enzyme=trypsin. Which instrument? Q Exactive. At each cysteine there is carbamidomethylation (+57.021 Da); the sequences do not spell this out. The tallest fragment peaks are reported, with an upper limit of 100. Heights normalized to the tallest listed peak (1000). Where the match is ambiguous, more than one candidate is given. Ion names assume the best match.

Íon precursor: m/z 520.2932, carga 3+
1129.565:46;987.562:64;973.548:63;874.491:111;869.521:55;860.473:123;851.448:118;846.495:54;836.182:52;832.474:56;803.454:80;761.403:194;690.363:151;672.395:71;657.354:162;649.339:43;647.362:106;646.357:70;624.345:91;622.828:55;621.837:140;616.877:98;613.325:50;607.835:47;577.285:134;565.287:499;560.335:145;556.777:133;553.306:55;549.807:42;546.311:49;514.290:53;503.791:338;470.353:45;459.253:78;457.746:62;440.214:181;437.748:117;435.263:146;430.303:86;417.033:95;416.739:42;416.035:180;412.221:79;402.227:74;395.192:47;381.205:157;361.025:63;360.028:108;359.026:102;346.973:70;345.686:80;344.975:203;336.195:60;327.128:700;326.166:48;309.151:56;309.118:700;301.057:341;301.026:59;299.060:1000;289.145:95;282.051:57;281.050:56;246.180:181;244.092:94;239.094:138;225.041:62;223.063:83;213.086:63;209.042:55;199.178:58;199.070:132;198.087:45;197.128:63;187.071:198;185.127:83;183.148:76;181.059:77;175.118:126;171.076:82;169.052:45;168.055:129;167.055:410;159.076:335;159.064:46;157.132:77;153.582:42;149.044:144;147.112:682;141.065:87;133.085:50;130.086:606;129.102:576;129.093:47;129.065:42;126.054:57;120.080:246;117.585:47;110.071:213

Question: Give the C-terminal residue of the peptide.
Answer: Lysine, symbol K.

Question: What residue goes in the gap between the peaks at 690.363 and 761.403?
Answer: The step is 71.040; alanine (A) has residue mass 71.037 and matches it.

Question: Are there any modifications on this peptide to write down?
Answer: Yes, this peptide carries cyclisation to pyroglutamate on the N-terminus.

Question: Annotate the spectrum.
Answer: 147.11 (y1), 246.18 (y2), 430.30 (y4), 869.52 (y8), 435.26 (y8++), 503.79 (y9++), 560.34 (y10++), 616.88 (y11++), 199.07 (b2), 327.13 (b3), 440.21 (b4), 553.31 (b5), 690.36 (b6), 345.69 (b6++), 761.40 (b7), 381.21 (b7++), 459.25 (b8++), 1129.57 (b10), 565.29 (b10++), 621.84 (b11++), 657.35 (b12++), 129.10 (y1-H2O), 130.09 (y1-NH3), 672.40 (y12-NH3++), 181.06 (b2-H2O), 309.12 (b3-H2O), 556.78 (b10-NH3++), 613.33 (b11-NH3++), 171.08 (a2), 412.22 (a4), 514.29 (parent-H2O+++), 157.13 (internal IA-CO), 185.13 (internal IA), 213.09 (internal PD), 110.07 (immonium H)

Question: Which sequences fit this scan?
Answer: (pyro)-QSQLLHARPDIAVK (99%)

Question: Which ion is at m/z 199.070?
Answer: The signal at m/z 199.070 is annotated b2: the first 2 residues (QS), charge 1+.

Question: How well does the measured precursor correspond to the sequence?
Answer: Theory gives m/z 520.2949; the error is then -3.2 ppm.

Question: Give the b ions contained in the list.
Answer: b2, b3, b4, b5, b6, b7, b8, b10, b11 and b12.

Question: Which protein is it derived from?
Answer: Porphobilinogen deaminase (hemC, A0A0K2GB73), residues 138 to 151.